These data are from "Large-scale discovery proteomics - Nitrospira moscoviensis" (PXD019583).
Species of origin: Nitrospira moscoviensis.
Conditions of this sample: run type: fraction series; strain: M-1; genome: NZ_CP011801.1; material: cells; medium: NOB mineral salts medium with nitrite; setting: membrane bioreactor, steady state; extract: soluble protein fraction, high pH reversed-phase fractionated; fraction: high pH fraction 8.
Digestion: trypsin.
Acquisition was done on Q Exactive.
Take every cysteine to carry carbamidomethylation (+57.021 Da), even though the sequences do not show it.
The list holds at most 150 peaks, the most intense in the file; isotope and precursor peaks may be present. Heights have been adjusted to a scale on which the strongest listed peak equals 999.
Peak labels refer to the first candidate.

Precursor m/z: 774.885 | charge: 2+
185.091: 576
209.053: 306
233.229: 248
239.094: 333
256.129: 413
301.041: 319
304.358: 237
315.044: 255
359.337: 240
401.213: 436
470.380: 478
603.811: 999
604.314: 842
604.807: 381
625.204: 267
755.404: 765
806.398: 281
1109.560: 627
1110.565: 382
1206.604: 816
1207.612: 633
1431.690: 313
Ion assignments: 401.213 = y3 +PER | 755.404 = y7 | 1109.560 = y10 +PEQ | 1206.604 = y11 +P | 603.811 = y11++ | 185.091 = b2 +PS | 256.129 = b3 +A | 604.314 = y11++ M+1 | 1110.565 = y10 M+1 | 1207.612 = y11 M+1
Call: PSASPPEQPSGIPER - 0.90
Modified residues: none
Calculated monoisotopic mass: 1547.7580 Da
Bonds covered: 6 of 14
Source protein: Cytochrome c domain-containing protein (NITMOv2_3783, A0A0K2GH44)
Position in protein: 4-18
Organism: Nitrospira moscoviensis
Termini: one end was not made by the enzyme
Residues whose order the peaks leave open: P1-S2, P6-Q8, P9-I12, P13-R15